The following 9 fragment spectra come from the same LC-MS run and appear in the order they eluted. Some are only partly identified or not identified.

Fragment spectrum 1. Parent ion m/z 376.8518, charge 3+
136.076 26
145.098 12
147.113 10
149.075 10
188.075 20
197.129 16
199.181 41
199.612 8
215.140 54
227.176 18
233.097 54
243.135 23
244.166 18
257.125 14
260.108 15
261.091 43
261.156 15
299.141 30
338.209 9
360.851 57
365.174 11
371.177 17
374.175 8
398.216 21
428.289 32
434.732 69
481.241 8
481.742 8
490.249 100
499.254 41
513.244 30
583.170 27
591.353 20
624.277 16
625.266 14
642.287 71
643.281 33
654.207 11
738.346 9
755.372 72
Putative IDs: {"MQ[+0.9840]ILEDHNK": "99%"}
Formula: C47H77N13O17S | Observed mass: 1127.534 Da | Order not shown by the fragments: none
Peak labels:
147.113 → y1
261.156 → y2
398.216 → y3
199.612 → y3 2+
513.244 → y4
257.125 → y4 2+
642.287 → y5
755.372 → y6
434.732 → y7 2+
499.254 → y8 2+
261.091 → b2
374.175 → b3
624.277 → y5-H2O
625.266 → y5-NH3
738.346 → y6-NH3
490.249 → y8-H2O 2+
233.097 → a2
371.177 → parent-NH3 3+
199.181 → int(IL-CO)
215.140 → int(Q[+0.9840]I-CO)
227.176 → int(IL)
243.135 → int(Q[+0.9840]I)

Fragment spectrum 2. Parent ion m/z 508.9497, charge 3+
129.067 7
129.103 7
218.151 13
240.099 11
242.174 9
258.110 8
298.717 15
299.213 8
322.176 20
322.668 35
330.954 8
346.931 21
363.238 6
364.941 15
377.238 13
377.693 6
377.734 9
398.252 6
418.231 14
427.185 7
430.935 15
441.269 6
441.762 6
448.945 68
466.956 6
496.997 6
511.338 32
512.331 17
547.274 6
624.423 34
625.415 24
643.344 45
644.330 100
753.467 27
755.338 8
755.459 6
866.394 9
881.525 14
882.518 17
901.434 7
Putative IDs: {"LRQLLEQPQ[+0.9840]AEAK": "85%"}
Formula: C66H113N19O22 | Observed mass: 1523.827 Da | Order not shown by the fragments: L1-Q3, A10-E11, A12-K13
Peak labels:
218.151 → y2
418.231 → y4
547.274 → y5
644.330 → y6
322.668 → y6 2+
901.434 → y8
398.252 → b3
511.338 → b4
624.423 → b5
753.467 → b6
377.238 → b6 2+
881.525 → b7
441.269 → b7 2+
129.103 → y1-H2O
377.693 → y7-H2O 2+
240.099 → int(EQ-H2O)
258.110 → int(EQ)
427.185 → int(PQ[+0.9840]AE)

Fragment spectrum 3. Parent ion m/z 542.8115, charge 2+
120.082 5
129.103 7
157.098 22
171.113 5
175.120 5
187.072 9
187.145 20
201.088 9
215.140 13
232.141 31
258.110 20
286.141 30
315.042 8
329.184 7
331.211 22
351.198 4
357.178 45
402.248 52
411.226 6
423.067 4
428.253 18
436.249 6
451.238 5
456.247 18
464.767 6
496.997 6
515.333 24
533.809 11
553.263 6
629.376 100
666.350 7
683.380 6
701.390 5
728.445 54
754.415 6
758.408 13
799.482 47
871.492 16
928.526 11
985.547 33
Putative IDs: {"VGQ[+0.9840]AVNLAVGR": "99%"}
Formula: C46H81N15O15 | Observed mass: 1083.608 Da | Order not shown by the fragments: none
Peak labels:
175.120 → y1
232.141 → y2
331.211 → y3
402.248 → y4
515.333 → y5
629.376 → y6
728.445 → y7
799.482 → y8
928.526 → y9
464.767 → y9 2+
985.547 → y10
157.098 → b2
286.141 → b3
357.178 → b4
456.247 → b5
683.380 → b7
754.415 → b8
553.263 → b6-NH3
666.350 → b7-NH3
129.103 → a2
329.184 → a4
428.253 → a5
533.809 → parent-H2O 2+
171.113 → int(AV)
187.072 → int(GQ[+0.9840])
201.088 → int(Q[+0.9840]A)
258.110 → int(GQ[+0.9840]A)

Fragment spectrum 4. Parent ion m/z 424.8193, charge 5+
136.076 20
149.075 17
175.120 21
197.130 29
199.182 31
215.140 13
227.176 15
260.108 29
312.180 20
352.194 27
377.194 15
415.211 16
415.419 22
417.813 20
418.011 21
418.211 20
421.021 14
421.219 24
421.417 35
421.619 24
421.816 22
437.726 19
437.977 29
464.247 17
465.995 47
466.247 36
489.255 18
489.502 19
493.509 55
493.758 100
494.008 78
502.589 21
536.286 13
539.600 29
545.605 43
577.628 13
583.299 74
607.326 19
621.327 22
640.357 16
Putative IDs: {"MQILEDHN[+0.9840]KQLESQLHR": "60%", "MQILEDHNKQ[+0.9840]LESQLHR": "35%"}
Observed mass: 2119.060 Da
Peak labels for the leading candidate:
175.120 → y1
312.180 → y2
640.357 → y5
464.247 → y11 3+
502.589 → y12 3+
545.605 → y13 3+
583.299 → y14 3+
260.108 → b2
421.219 → parent-H2O 5+
421.417 → parent-NH3 5+
466.247 → int(SQLH)
421.619 → parent-NH3 5+ isotope
421.816 → parent-NH3 5+ 2nd isotope

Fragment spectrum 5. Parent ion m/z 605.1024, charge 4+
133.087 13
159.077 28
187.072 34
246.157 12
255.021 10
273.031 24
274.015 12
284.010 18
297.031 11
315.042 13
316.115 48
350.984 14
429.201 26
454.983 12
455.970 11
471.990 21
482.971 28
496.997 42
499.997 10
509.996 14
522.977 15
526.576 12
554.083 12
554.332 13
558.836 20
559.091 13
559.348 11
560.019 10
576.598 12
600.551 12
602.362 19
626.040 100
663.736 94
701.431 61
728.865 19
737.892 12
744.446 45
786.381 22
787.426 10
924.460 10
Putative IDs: {"DAELIAEAKLLRQHKGRLEAR": "90%"}
Formula: C104H181N35O31 | Observed mass: 2416.380 Da | Order not shown by the fragments: D1-A2, A8-E19, A20-R21
Peak labels:
246.157 → y2
559.348 → y14 3+
602.362 → y15 3+
626.040 → y16 3+
663.736 → y17 3+
701.431 → y18 3+
744.446 → y19 3+
187.072 → b2
316.115 → b3
429.201 → b4
159.077 → a2

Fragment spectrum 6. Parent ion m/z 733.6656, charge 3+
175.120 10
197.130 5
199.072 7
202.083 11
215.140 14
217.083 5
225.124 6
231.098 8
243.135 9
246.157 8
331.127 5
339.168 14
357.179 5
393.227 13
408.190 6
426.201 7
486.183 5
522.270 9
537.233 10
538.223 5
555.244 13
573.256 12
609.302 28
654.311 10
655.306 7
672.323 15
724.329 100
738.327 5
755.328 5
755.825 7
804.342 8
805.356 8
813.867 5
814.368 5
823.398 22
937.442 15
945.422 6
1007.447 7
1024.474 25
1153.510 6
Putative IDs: {"ELNSEVGSETESNVDSEFAR": "99%"}
Formula: C89H139N25O40 | Observed mass: 2197.975 Da | Order not shown by the fragments: E1-L2, S4-E5, G7-E9
Peak labels:
175.120 → y1
246.157 → y2
393.227 → y3
522.270 → y4
609.302 → y5
724.329 → y6
823.398 → y7
937.442 → y8
1024.474 → y9
1153.510 → y10
813.867 → y15 2+
243.135 → b2
357.179 → b3
573.256 → b5
672.323 → b6
945.422 → b9
1007.447 → y9-NH3
755.328 → y14-H2O 2+
755.825 → y14-NH3 2+
805.356 → y15-NH3 2+
225.124 → b2-H2O
339.168 → b3-H2O
426.201 → b4-H2O
555.244 → b5-H2O
654.311 → b6-H2O
215.140 → a2
199.072 → int(SE-H2O)
202.083 → int(NS)
217.083 → int(SE)
231.098 → int(ET)
331.127 → int(NSE)
814.368 → y15 2+ isotope

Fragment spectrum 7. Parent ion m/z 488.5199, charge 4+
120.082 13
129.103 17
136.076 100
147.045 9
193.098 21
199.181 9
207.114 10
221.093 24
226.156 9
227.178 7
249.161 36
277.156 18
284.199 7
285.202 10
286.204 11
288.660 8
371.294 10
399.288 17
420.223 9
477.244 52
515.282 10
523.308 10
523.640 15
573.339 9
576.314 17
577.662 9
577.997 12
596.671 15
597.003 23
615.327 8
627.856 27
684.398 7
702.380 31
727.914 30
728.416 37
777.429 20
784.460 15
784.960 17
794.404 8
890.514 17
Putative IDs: {"YGYLSLPKPMKNNANLK": "99%"}
Formula: C89H143N23O24S | Observed mass: 1950.050 Da | Order not shown by the fragments: P7-K8, P9-K17
Peak labels:
515.282 → y9 2+
627.856 → y11 2+
684.398 → y12 2+
727.914 → y13 2+
784.460 → y14 2+
523.308 → y14 3+
577.662 → y15 3+
596.671 → y16 3+
221.093 → b2
129.103 → y1-H2O
193.098 → a2
136.076 → imm(Y)
523.640 → y14 3+ isotope
577.997 → y15 3+ isotope
597.003 → y16 3+ isotope
728.416 → y13 2+ isotope
784.960 → y14 2+ isotope

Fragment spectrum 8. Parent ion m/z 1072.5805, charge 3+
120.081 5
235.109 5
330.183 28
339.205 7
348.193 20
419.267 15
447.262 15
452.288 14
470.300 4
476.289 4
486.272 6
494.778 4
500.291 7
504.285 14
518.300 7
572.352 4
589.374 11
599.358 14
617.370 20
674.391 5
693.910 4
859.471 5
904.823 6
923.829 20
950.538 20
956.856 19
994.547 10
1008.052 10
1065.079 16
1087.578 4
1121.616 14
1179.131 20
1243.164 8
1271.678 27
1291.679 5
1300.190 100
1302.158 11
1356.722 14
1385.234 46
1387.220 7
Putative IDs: {"FSLVGIGGQDLNDGNQTLTLALVWQLMRR": "99%"}
Formula: C142H231N41O42S | Observed mass: 3214.720 Da | Order not shown by the fragments: F1-S2, G14-L18, T19-L22, V23-R29
Peak labels:
494.778 → y7 2+
693.910 → y11 2+
950.538 → y16 2+
1008.052 → y17 2+
1065.079 → y18 2+
1121.616 → y19 2+
1179.131 → y20 2+
1243.164 → y21 2+
1271.678 → y22 2+
1300.190 → y23 2+
1356.722 → y24 2+
1385.234 → y25 2+
994.547 → y27 3+
235.109 → b2
348.193 → b3
447.262 → b4
504.285 → b5
617.370 → b6
674.391 → b7
859.471 → b9
1087.578 → b11
1291.679 → y23-NH3 2+
330.183 → b3-H2O
486.272 → b5-H2O
599.358 → b6-H2O
419.267 → a4
476.289 → a5
589.374 → a6
120.081 → imm(F)

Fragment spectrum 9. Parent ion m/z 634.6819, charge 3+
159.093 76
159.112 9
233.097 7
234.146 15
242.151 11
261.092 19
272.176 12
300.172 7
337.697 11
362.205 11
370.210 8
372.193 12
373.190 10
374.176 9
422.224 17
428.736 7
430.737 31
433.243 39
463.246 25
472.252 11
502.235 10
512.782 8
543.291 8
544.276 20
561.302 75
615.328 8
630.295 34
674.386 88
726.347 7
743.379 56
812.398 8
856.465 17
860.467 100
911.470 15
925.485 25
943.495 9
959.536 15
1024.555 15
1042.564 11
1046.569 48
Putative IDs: {"MELQQLISVWIQAQSK": "99%"}
Formula: C85H140N22O25S | Observed mass: 1901.024 Da | Order not shown by the fragments: M1-E2, S15-K16
Peak labels:
234.146 → y2
362.205 → y3
433.243 → y4
561.302 → y5
674.386 → y6
337.697 → y6 2+
860.467 → y7
430.737 → y7 2+
959.536 → y8
1046.569 → y9
261.092 → b2
374.176 → b3
502.235 → b4
630.295 → b5
743.379 → b6
856.465 → b7
943.495 → b8
1042.564 → b9
543.291 → y5-H2O
544.276 → y5-NH3
422.224 → y7-NH3 2+
726.347 → b6-NH3
925.485 → b8-H2O
1024.555 → b9-H2O
233.097 → a2
242.151 → int(LQ)
272.176 → int(WI-CO)
300.172 → int(WI)
370.210 → int(LQQ)
373.190 → int(SVW)
159.093 → imm(W)

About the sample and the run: Species of origin: Homo sapiens. Proteolysis: trypsin. These are HCD spectra.